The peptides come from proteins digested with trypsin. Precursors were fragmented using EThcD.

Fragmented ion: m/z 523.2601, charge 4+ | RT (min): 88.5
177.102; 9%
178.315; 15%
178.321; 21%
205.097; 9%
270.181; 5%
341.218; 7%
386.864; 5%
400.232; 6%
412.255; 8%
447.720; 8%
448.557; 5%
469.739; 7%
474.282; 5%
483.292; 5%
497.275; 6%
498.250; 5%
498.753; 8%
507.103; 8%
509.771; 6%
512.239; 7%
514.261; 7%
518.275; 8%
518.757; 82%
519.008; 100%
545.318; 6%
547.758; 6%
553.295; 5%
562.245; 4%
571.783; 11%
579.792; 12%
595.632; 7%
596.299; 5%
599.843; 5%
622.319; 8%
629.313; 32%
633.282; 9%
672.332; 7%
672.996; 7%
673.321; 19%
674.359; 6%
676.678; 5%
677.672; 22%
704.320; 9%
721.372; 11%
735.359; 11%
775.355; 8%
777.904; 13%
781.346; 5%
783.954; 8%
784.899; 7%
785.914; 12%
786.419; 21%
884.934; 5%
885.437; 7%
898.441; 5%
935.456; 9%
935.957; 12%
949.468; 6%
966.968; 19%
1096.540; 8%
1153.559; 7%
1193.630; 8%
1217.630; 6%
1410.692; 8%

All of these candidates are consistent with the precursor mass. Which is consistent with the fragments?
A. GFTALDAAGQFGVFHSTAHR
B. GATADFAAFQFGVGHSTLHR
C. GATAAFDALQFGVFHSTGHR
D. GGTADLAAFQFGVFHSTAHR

Best fit: A

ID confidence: firm
Matched peaks: 177.102 -> a2, 205.097 -> b2, 386.864 -> y10³⁺, 448.557 -> y12³⁺, 469.739 -> z8²⁺, 498.250 -> z9²⁺, 518.757 -> p-H2O⁴⁺, 519.008 -> p-NH3⁴⁺, 571.783 -> z10²⁺, 579.792 -> y10²⁺, 595.632 -> y17³⁺, 622.319 -> c6, 629.313 -> y18³⁺, 672.332 -> y12²⁺, 672.996 -> z19³⁺, 735.359 -> z14²⁺, 884.934 -> z17²⁺, 885.437 -> z17²⁺ 13C, 898.441 -> c18²⁺, 935.456 -> z18²⁺, 935.957 -> z18²⁺ 13C, 949.468 -> c10, 966.968 -> c19²⁺, 1096.540 -> c11, 1153.559 -> c12